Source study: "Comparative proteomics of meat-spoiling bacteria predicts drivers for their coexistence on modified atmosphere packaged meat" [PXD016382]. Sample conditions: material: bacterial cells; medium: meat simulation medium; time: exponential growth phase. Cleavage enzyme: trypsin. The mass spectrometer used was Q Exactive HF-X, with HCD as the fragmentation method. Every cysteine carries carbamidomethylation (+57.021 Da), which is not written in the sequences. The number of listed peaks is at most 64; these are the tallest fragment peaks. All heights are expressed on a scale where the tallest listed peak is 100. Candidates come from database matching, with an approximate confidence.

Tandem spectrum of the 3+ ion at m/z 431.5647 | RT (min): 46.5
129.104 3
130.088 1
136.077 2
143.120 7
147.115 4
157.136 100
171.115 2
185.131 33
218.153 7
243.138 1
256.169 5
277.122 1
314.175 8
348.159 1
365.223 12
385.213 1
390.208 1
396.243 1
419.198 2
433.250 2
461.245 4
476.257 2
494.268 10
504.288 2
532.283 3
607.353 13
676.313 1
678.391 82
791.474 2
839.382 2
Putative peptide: GLLGLYDNYHK
Conf.: probable
Modified residues: none
Formula: C60H89N15O17
Calculated mass: 1291.6561 Da
Precursor mass error: +12.5 ppm
Intensity explained: 6%
Protein match: Peptide chain release factor 3 (prfC, A0AAW8RD21)
Protein positions: 177-187
Species: Carnobacterium divergens
Stretches of unproven order: G1-L2, L3-L5, D7-H10
Fragment assignments: 147.115 [y1]; 676.313 [y5]; 839.382 [y6]; 171.115 [b2]; 130.088 [y1-17]; 143.120 [a2]; 136.077 [immonium Y]